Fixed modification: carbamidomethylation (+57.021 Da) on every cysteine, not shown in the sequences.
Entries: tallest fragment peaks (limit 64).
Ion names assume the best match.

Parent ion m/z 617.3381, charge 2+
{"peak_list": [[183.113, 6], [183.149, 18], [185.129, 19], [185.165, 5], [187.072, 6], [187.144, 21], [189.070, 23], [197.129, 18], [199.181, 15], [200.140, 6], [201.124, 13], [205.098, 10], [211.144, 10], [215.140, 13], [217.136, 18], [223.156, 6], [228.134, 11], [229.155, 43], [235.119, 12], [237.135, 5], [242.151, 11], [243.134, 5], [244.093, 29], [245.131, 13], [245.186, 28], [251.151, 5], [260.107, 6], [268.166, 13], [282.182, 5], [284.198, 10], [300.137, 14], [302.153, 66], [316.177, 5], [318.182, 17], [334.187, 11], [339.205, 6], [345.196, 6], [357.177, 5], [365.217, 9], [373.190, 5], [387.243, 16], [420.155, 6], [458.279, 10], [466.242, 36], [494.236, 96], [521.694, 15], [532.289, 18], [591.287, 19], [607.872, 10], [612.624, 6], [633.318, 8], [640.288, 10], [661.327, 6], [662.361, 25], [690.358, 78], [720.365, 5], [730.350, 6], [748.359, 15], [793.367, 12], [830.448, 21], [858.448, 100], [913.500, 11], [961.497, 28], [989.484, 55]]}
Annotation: 244.09 is b2; 245.19 is y2; 268.17 is VPA internal; 300.14 is PAM internal; 334.19 is HPV internal; 357.18 is b3; 365.22 is PVPA internal; 466.24 is a4; 494.24 is b4; 591.29 is b5; 662.36 is a6; 690.36 is b6; 830.45 is a8; 858.45 is b8; 961.50 is a9; 989.48 is b9
Plausible peptides:
#1 DQLHPVPAMLL - fair, 70%
#2 DQLHPVPAMIL - speculative, 30%

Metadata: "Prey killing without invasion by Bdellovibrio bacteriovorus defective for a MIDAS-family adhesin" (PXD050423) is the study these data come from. Recorded for this sample: organism: Escherichia coli prey with Bdellovibrio bacteriovorus predator; strain: B. bacteriovorus HD100 Δbd0875 on E. coli S17-1; material: empty bdelloplasts enriched by Percoll gradient; genotype: predator deletion of bd0875 (MIDAS adhesin). Digestion: trypsin. Instrument: Q Exactive; fragmentation: HCD.